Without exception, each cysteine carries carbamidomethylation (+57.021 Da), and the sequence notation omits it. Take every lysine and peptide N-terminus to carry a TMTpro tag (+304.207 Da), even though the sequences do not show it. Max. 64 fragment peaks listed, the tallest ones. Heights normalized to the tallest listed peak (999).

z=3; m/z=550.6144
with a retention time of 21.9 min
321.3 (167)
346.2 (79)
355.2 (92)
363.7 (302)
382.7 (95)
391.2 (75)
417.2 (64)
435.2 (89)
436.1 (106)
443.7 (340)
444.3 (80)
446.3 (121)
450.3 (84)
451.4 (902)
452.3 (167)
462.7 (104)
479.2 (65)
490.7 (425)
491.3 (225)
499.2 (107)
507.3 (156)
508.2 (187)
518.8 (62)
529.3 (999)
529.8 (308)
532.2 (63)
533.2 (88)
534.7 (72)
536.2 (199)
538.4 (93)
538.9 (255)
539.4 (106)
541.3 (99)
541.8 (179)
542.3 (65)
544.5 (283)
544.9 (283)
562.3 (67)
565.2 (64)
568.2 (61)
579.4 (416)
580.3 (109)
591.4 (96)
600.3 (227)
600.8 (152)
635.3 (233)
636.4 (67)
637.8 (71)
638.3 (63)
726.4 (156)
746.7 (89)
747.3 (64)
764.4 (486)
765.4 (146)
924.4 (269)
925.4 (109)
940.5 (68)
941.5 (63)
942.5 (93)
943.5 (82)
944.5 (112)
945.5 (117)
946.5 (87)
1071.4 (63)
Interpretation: AMQECM[+15.9949]QK (confidence 99%)
PTMs: oxidation on M6
Chemical formula: C55[13C]14H118N14[15N]4O21S3
Calculated mass: 1648.8232 Da
Intensity explained: 49%
Backbone bonds with an ion: 7 of 7
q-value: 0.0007
Protein's organism: Homo sapiens
Residues the ladder does not order: none
Fragment annotation:
ion	m/z
y3++	363.7
b4++	382.7
y4++	443.7
y1	451.4
y1 M+1	452.3
b5++	462.7
b2	507.3
y5++	508.2
b6++	536.2
p-H2O+++	544.9
y2-NH3	562.3
y2	579.4
y2 M+1	580.3
b7-H2O++	591.4
b7++	600.3
b3	635.3
b3 M+1	636.4
y7++	637.8
y3	726.4
b4-NH3	747.3
b4	764.4
b4 M+1	765.4
b5	924.4
b5 M+1	925.4
b6	1071.4

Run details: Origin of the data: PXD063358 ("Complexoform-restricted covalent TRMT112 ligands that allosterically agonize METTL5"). The sample analysed here came from Homo sapiens. Conditions of this sample: strain: Ramos; material: cells; extract: streptavidin enrichment of probe-labelled proteins (protein-directed ABPP); method: TMT multiplex, MS3, Orbitrap; multiplexed conditions: DMSO or competitors FWG-1A, FWG-1B, FWG-2A, FWG-2B (50 µM, 3 h) followed by alkyne probes FWG-3A, FWG-3B, FWG-4A, FWG-4B (10 µM, 1 h); fraction: 06. Cleavage enzyme: trypsin. The method of fragmentation was CID. Low-resolution MS/MS; allow 0.5 m/z on fragment masses.